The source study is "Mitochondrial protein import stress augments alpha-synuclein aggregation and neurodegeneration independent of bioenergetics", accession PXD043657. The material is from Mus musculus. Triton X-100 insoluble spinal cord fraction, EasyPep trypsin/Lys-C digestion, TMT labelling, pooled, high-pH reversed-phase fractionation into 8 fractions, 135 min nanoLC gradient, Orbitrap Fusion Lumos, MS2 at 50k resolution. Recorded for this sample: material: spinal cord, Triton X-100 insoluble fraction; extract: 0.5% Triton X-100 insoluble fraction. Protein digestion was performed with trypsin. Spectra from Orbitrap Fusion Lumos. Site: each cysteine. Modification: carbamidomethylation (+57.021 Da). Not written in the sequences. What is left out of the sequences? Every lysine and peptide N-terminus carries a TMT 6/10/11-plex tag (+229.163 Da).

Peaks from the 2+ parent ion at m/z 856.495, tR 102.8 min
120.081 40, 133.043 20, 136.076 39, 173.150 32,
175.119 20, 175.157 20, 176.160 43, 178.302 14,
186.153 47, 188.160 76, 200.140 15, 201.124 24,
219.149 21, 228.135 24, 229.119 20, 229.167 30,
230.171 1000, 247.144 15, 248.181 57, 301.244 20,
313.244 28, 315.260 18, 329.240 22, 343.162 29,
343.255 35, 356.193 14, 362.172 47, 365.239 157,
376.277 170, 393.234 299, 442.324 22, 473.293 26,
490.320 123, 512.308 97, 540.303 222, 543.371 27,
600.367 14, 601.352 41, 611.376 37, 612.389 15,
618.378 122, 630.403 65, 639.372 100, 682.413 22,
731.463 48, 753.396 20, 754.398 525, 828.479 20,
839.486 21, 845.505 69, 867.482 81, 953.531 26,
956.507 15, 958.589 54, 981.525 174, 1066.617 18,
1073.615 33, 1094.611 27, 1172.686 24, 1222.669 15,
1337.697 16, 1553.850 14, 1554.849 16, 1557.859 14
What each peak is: immonium F = 120.081, immonium Y = 136.076, int. IN-CO = 200.140, int. DI-CO = 201.124, int. FV-CO = 219.149, int. IN = 228.135, int. DI = 229.119, cleaved tag = 230.171, int. FV = 247.144, int. DIN = 343.162, int. NIQ = 356.193, int. FVD = 362.172, a1 = 365.239, y1 = 376.277, b1 = 393.234, y2-NH3 = 473.293, y2 = 490.320, a2 = 512.308, b2 = 540.303, y3-H2O = 600.367, y3-NH3 = 601.352, a3 = 611.376, y3 = 618.378, b3 = 639.372, y4 = 731.463, b4 = 754.398, y5-NH3 = 828.479, a5 = 839.486, y5 = 845.505, b5 = 867.482, a6 = 953.531, y6 = 958.589, b6 = 981.525, a7 = 1066.617, y7 = 1073.615, b7 = 1094.611, y8 = 1172.686, b8 = 1222.669
Best match: YFVDINIQNK
Certainty: confident
PTMs: only the fixed ones
Elemental formula: C74[13C]8H128N16[15N]2O21
Matched intensity: 84%
Bonds covered: 9 of 9
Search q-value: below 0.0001
Precursor neutral mass: 1710.975 Da